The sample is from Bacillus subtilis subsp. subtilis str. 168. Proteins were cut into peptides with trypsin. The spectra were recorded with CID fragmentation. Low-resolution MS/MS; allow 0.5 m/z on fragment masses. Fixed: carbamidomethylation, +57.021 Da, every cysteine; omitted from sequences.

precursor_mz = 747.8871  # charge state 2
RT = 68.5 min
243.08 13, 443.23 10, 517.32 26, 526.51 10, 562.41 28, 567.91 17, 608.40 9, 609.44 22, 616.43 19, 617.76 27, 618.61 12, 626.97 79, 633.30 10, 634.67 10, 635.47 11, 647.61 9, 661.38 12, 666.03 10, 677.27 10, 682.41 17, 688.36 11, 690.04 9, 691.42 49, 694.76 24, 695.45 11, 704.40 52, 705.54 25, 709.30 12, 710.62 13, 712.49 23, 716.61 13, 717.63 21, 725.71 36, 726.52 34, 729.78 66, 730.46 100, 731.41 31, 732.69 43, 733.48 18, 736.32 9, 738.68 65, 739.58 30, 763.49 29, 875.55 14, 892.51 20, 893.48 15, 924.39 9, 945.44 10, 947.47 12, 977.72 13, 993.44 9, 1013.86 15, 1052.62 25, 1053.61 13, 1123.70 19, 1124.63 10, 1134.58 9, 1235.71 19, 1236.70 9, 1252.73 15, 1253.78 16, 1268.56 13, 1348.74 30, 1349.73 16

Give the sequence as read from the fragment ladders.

From precursor m/z 747.8871 and charge 2+, the neutral mass comes to 1493.760 Da.

y fragments, read from the C-terminus, starting with one water and one proton (19.018):
y? 517.32: +498.30 = an unread stretch
y? 616.43: +99.11 = V
y? 763.49: +147.06 = F
y? 892.51: +129.02 = E
y? 1052.62: +160.11 = C(+57.02)
y? 1123.70: +71.08 = A
y? 1252.73: +129.03 = E
Taking the last y ion from MH+ leaves 242.04 = a mass that would fit E + L/I, or K/Q + N

b ladder (N-terminus first), start = proton (1.007):
b2 243.08: +242.07 = a mass that would fit E + L/I, or K/Q + N
b4 443.23: +200.15 = a mass that would fit A + E, or L/I + S, or T + V
b? 1134.58: +691.35 = an unread stretch
b? 1348.74: +214.16 = a mass that would fit D + V, or L/I + T
Beyond the last b ion, up to the whole peptide (MH+, less water): 128.02 = K/Q

The complement of y 517.32 lies 156.13 from b 1134.58: R

From these steps alone: [242.07]EACEFVR[214.16](K/Q).

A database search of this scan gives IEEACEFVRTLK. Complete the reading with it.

IE weighs 242.127, for the gap of 242.07.
TL weighs 214.132, for the gap of 214.16.
The whole peptide comes to 1493.755 Da, against 1493.760 measured.

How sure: very high
Peaks accounted for:
626.97  y10++
738.68  precursor-H2O++
691.42  y11++
1348.74  b11+
763.49  y6+
562.41  y9++
517.32  y4+
1052.62  y8+
892.51  y7+
616.43  y5+
1235.71  b10+ or y10-NH3+
1123.70  y9+
567.91  b9++
1349.73  b11+ isotope
1252.73  y10+
875.55  y7-NH3+
243.08  b2+
1053.61  y8+ isotope
443.23  b4+
1124.63  y9+ isotope
1134.58  b9+